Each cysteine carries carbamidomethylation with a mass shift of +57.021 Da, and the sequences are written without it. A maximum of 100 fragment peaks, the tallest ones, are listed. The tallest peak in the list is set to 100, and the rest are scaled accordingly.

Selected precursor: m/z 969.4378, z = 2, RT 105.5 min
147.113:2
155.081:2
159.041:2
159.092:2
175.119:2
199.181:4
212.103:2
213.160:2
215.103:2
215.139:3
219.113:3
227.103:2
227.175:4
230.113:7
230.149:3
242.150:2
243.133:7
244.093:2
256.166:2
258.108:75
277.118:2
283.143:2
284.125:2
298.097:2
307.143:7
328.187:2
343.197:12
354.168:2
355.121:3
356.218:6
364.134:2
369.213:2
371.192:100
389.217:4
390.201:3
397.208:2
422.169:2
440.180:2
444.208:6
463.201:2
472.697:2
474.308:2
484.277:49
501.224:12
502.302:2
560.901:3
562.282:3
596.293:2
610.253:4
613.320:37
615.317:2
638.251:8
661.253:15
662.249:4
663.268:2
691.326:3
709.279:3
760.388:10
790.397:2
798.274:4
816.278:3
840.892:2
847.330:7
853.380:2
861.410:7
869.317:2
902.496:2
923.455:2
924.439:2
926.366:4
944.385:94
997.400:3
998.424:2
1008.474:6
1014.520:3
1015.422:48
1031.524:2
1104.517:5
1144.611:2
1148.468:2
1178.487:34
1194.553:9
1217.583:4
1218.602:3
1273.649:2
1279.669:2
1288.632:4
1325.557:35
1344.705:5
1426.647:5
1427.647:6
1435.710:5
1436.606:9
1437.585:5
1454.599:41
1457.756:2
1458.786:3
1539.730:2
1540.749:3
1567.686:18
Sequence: [+43.0058]-DVLIEFYAPWCGHCK
Match confidence: 0.99
Calculated mass: 1936.8600 Da
Precursor error: +0.5 ppm
Backbone bonds with an ion: 14 of 14
Observed mass: 1936.861 Da
What each peak is: {"147.113": "y1", "159.041": "b1", "159.092": "immonium W", "199.181": "int(LI-CO)", "213.160": "int(VL)", "215.139": "int(IE-CO)", "227.175": "int(LI)", "230.113": "a2", "243.133": "int(IE)", "258.108": "b2", "277.118": "int(EF)", "298.097": "int(HC)", "307.143": "y2", "343.197": "a3", "355.121": "int(CGH)", "356.218": "int(LIE)", "371.192": "b3", "390.201": "int(IEF)", "422.169": "int(EFY-H2O)", "440.180": "int(EFY)", "444.208": "y3", "472.697": "y7 2+", "484.277": "b4", "501.224": "y4", "613.320": "b5", "638.251": "int(PWCGH)", "661.253": "y5", "760.388": "b6", "840.892": "y13 2+", "847.330": "y6", "923.455": "b7", "944.385": "y7", "1015.422": "y8", "1178.487": "y9", "1325.557": "y10", "1437.585": "y11-NH3", "1454.599": "y11", "1567.686": "y12"}

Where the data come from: Species: Homo sapiens. Sample conditions: strain: NB4; material: cells; medium: RPMI-1640; method: label-free nanoLC-MS/MS, Q Exactive, Top10 HCD. Digest: trypsin. Peptide fragmentation: HCD.